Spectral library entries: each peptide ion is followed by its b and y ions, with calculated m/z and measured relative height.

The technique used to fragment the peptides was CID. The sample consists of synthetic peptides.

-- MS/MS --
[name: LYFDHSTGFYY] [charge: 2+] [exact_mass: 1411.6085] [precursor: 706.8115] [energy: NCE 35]
|m/e|Intensity|Ion|
|:-:|:-:|:-:|
|277.155|9|b2|
|338.658|1|b5++|
|345.145|19|y2|
|382.174|1|b6++|
|424.223|3|b3|
|461.209|3|b8++|
|492.213|3|y3|
|495.204|2|y8++|
|534.743|8|b9++|
|539.250|2|b4|
|549.234|2|y4|
|568.738|10|y9++|
|616.275|100|b10++|
|650.269|8|y10++|
|650.282|8|y5|
|676.309|7|b5|
|737.314|2|y6|
|763.341|2|b6|
|864.389|3|b7|
|874.373|3|y7|
|921.410|3|b8|
|989.400|9|y8|
|1068.479|30|b9|
|1136.468|21|y9|
|1231.542|16|b10|
|1299.532|1|y10|

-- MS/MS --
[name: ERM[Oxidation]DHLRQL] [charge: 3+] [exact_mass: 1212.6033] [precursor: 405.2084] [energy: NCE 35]
|m/e|Intensity|Ion|
|:-:|:-:|:-:|
|132.102|1|y1|
|260.160|1|y2|
|265.176|1|y4++|
|274.610|1|b4++|
|286.151|1|b2|
|333.706|13|y5++|
|343.140|14|b5++|
|391.219|2|y6++|
|399.682|100|b6++|
|416.262|14|y3|
|464.737|1|y7++|
|477.732|4|b7++|
|529.346|23|y4|
|541.762|9|b8++|
|542.788|1|y8++|
|548.213|5|b4|
|666.405|1|y5|
|685.272|2|b5|
|781.432|1|y6|
|798.356|1|b6|
|928.467|1|y7|

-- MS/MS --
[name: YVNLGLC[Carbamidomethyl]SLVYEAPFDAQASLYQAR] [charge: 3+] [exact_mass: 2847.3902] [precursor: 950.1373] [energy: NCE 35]
|m/e|Intensity|Ion|
|:-:|:-:|:-:|
|269.143|1|y4++|
|369.201|2|y6++|
|374.215|24|y3|
|377.182|5|b3|
|490.266|7|b4|
|504.267|6|y9++|
|537.278|82|y4|
|547.287|4|b5|
|635.315|3|y11++|
|650.362|31|y5|
|660.372|8|b6|
|683.841|100|y12++|
|719.360|48|y13++|
|737.394|88|y6|
|783.881|12|y14++|
|808.431|56|y7|
|820.402|21|b7|
|865.413|86|y15++|
|907.434|26|b8|
|914.947|30|y16++|
|936.490|30|y8|
|971.489|9|y17++|
|1007.527|17|y9|
|1020.518|23|b9|
|1095.020|17|y19++|
|1119.587|66|b10|
|1122.554|28|y10|
|1151.562|7|y20++|
|1180.073|17|y21++|
|1236.615|9|y22++|
|1269.622|8|y11|
|1282.650|19|b11|
|1293.636|11|y23++|
|1366.675|34|y12|
|1411.693|30|b12|
|1437.712|5|y13|
|1482.730|43|b13|
|1566.755|3|y14|
|1579.782|1|b14|
|1726.851|4|b15|
|1729.818|1|y15|
|1841.878|1|b16|
|1912.915|1|b17|

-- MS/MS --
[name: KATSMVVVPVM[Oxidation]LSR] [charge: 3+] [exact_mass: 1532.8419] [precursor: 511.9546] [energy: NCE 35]
|m/e|Intensity|Ion|
|:-:|:-:|:-:|
|175.119|1|y1|
|188.121|1|y3++|
|200.139|1|b2|
|260.133|1|b5++|
|261.639|1|y4++|
|262.151|3|y2|
|301.187|1|b3|
|309.668|1|b6++|
|311.173|1|y5++|
|359.699|100|y6++|
|375.235|2|y3|
|388.219|1|b4|
|408.736|33|b8++|
|409.234|45|y7++|
|457.262|4|b9++|
|458.768|3|y8++|
|519.260|1|b5|
|522.270|5|y4|
|573.822|1|y10++|
|580.314|3|b11++|
|617.338|1|y11++|
|618.328|10|b6|
|621.339|3|y5|
|636.856|5|b12++|
|680.372|3|b13++|
|703.381|4|y13++|
|717.396|42|b7|
|718.392|98|y6|
|816.465|32|b8|
|817.460|20|y7|
|913.518|1|b9|
|916.528|1|y8|
|1012.586|1|b10|
|1015.597|1|y9|

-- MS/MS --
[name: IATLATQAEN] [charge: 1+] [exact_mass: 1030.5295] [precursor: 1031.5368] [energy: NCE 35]
|m/e|Intensity|Ion|
|:-:|:-:|:-:|
|333.140|1|y3|
|399.260|2|b4|
|461.199|6|y4|
|470.297|11|b5|
|562.247|22|y5|
|571.345|14|b6|
|633.284|13|y6|
|699.404|71|b7|
|746.368|11|y7|
|770.441|80|b8|
|847.416|21|y8|
|899.483|100|b9|
|918.453|1|y9|